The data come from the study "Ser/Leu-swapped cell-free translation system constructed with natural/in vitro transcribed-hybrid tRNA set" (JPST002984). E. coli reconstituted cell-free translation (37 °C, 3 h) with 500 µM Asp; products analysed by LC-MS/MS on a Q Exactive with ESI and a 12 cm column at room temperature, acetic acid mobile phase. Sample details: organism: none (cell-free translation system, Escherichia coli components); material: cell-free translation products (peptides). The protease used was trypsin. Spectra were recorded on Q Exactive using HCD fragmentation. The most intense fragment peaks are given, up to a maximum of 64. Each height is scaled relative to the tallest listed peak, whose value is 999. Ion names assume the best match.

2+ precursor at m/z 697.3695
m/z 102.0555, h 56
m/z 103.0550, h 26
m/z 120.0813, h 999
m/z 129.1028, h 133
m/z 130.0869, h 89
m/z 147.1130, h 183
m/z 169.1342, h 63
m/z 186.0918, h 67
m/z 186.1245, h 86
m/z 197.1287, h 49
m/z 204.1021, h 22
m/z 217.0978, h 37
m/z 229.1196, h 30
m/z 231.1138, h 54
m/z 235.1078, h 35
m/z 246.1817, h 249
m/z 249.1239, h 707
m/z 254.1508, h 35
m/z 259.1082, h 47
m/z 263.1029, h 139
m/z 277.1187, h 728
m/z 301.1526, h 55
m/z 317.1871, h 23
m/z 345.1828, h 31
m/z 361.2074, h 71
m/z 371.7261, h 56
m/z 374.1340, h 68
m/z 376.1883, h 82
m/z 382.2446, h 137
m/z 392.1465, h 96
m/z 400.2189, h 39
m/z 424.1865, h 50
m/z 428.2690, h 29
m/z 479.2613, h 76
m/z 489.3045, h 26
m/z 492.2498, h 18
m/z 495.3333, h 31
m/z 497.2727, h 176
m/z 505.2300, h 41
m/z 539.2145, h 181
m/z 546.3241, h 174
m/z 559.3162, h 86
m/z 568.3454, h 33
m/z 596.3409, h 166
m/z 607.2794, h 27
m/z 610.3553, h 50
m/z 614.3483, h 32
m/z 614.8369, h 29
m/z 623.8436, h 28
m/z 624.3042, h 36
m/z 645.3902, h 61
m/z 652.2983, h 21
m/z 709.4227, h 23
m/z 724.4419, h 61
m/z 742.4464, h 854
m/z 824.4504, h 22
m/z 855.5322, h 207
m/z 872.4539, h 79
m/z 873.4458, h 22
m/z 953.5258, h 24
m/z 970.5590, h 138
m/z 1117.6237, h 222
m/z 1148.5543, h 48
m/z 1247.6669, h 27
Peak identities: no ion series assigned
Sequence: unidentified